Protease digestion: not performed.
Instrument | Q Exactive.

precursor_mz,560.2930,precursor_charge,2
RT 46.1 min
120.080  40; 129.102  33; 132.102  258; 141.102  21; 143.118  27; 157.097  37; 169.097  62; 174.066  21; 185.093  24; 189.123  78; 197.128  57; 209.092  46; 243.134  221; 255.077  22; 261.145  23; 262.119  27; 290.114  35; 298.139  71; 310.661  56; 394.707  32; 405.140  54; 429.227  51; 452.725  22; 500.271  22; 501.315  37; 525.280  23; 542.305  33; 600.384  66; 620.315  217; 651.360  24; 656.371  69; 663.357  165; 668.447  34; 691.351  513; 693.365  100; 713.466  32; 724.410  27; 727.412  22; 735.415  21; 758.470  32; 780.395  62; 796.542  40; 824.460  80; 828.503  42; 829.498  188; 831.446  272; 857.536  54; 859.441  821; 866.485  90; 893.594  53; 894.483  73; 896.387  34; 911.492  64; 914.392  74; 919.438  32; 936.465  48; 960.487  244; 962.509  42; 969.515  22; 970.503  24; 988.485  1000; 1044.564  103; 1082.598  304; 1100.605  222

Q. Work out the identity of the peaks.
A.
mz,ion
132.10,y1 +L
261.15,y2 +E
500.27,y5 +APA
656.37,y6 +R
727.41,y7 +A
824.46,y8 +P
911.49,y9 +S
209.09,b2 +(pyro)-QP
620.32,b6
310.66,b6 2+
691.35,b7 +A
394.71,b8 2+ +P
859.44,b9 +A
988.49,b10 +E
243.13,y2-H2O
663.36,a7
831.45,a9
960.49,a10
141.10,int. PA-CO
157.10,int. PS-CO
169.10,int. PA
185.09,int. PS
298.14,int. PAE

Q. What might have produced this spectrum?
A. {"(pyro)-QPSPARAPAEL": 0.99}